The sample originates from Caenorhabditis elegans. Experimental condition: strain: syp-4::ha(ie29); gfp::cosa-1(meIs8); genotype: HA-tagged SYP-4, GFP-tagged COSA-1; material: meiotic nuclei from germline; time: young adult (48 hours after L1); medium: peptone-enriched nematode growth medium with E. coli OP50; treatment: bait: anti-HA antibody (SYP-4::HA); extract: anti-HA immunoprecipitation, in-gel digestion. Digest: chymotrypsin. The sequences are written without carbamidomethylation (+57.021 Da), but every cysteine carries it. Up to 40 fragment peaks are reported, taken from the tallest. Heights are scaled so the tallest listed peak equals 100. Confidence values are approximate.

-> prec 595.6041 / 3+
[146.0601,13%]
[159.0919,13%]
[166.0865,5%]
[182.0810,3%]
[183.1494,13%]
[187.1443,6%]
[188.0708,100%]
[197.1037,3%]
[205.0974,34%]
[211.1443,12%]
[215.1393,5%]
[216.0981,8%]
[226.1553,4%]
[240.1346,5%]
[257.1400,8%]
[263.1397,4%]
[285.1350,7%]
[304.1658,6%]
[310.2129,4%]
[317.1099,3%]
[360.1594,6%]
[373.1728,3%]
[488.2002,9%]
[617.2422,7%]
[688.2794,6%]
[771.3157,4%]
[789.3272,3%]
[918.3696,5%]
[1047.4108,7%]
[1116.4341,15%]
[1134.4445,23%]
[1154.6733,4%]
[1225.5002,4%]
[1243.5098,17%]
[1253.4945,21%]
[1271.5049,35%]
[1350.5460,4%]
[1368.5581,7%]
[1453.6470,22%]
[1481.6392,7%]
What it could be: {"KEDDEATEESHPIVW": "99%"}
Chemical formula: C77H113N19O30; Theoretical neutral mass: 1783.7901 Da; Precursor error: +0.2 ppm; Share of listed intensity explained: 61%; Protein match: Pleiotropic regulator 1 (plrg-1, G5EEL2); Measured neutral mass: 1783.790 Da; Stretches of unproven order: K1-D3
Annotated peaks:
- imm W, 159.0919
- int PI-CO, 183.1494
- y1, 205.0974
- int PI, 211.1443
- b2-H2O, 240.1346
- y2, 304.1658
- int PIV, 310.2129
- b3, 373.1728
- b4, 488.2002
- b5, 617.2422
- b6, 688.2794
- b7-H2O, 771.3157
- b7, 789.3272
- b8, 918.3696
- b9, 1047.4108
- b10-H2O, 1116.4341
- b10, 1134.4445
- a11, 1243.5098
- b11-H2O, 1253.4945
- b11, 1271.5049
- b12-H2O, 1350.5460
- b12, 1368.5581
- a13, 1453.6470
- b13, 1481.6392